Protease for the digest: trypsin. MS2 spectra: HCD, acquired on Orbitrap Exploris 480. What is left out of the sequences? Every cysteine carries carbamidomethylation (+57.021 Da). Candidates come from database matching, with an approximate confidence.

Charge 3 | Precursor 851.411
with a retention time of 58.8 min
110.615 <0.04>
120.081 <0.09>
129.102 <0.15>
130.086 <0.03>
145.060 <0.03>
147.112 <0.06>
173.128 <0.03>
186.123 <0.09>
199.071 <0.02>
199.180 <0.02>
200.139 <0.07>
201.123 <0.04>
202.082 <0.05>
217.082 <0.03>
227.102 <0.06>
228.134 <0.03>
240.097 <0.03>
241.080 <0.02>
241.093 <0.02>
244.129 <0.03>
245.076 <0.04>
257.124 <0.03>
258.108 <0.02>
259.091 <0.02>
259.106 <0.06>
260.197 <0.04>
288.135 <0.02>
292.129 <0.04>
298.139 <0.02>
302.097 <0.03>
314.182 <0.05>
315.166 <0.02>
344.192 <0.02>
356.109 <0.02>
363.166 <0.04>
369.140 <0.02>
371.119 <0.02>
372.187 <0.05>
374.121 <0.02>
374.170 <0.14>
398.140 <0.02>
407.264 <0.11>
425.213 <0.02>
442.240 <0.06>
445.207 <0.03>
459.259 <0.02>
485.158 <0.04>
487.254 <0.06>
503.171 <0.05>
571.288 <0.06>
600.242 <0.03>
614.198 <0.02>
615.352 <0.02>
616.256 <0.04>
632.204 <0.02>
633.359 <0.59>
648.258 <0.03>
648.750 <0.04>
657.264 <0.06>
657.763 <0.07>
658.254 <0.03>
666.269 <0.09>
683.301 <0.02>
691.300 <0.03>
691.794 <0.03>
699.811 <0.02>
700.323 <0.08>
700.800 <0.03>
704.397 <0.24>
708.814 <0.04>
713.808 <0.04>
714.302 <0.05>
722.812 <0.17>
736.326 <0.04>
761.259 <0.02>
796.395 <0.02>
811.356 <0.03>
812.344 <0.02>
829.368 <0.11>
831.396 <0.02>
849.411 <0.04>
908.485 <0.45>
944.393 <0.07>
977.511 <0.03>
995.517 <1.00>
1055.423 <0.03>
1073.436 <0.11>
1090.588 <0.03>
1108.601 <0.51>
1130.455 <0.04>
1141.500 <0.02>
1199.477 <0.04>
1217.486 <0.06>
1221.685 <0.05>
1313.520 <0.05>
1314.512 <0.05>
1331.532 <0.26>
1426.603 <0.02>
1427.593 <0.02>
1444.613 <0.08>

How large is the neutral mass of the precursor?
2551.211 Da, calculated as (m/z − 1.00728) × 3.

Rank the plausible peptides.
GKQQEEEN(+0.98)EGSNILSGFAPEFLK - 0.99

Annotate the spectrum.
immonium F at 120.08; y1-H2O at 129.10; y1-NH3 at 130.09; int. GS at 145.06; y1 at 147.11; int. LS-CO at 173.13; b2 at 186.12; int. NI-CO at 200.14; int. LS at 201.12; int. SN at 202.08; int. EN(+0.98)-CO at 217.08; int. PE at 227.10; int. NI at 228.13; int. QE-H2O at 240.10; int. EE-H2O at 241.08; int. EN(+0.98) at 245.08; int. QQ at 257.12; int. QE at 258.11; int. EE at 259.09; y2 at 260.20; int. SGF at 292.13; int. APE at 298.14; int. N(+0.98)EG at 302.10; b3 at 314.18; int. SNI at 315.17; y6-NH3++ at 344.19; int. EEN(+0.98)-H2O at 356.11; int. SGFA at 363.17; int. GSNI at 372.19; int. EEN(+0.98) at 374.12; int. PEF at 374.17; y3 at 407.26; b4-NH3 at 425.21; b4 at 442.24; int. FAPE at 445.21; int. PEFL at 487.25; b5 at 571.29; b11-H2O++ at 600.24; y5-H2O at 615.35; y5 at 633.36; b12-H2O++ at 657.26; b12-NH3++ at 657.76; b12++ at 666.27; b6-NH3 at 683.30; b6 at 700.32; y6 at 704.40; b13-H2O++ at 713.81; b13-NH3++ at 714.30; b13++ at 722.81; y15-NH3++ at 796.40; b7-H2O at 811.36; b7-NH3 at 812.34; b7 at 829.37; y8 at 908.49; b8 at 944.39; y9-H2O at 977.51; y9 at 995.52; b9-H2O at 1055.42; b9 at 1073.44; y10-H2O at 1090.59; y10 at 1108.60; b10 at 1130.46; b11-H2O at 1199.48; b11 at 1217.49; y11 at 1221.69; b12-H2O at 1313.52; b12-NH3 at 1314.51; b12 at 1331.53; b13-H2O at 1426.60; b13-NH3 at 1427.59; b13 at 1444.61

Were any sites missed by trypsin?
Yes: after K2 (1 in all).

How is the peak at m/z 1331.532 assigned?
The peak at m/z 1331.532 is assigned to b12, which represents the first 12 residues (GKQQEEENEGSN), charge 1+.

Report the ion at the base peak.
The peak at m/z 995.517 is the ion y9, which here means the last 9 residues (SGFAPEFLK), charge 1+.

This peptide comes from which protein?
Glycinin G2 (GY2, P04405, Glycine max), residues 205 to 227.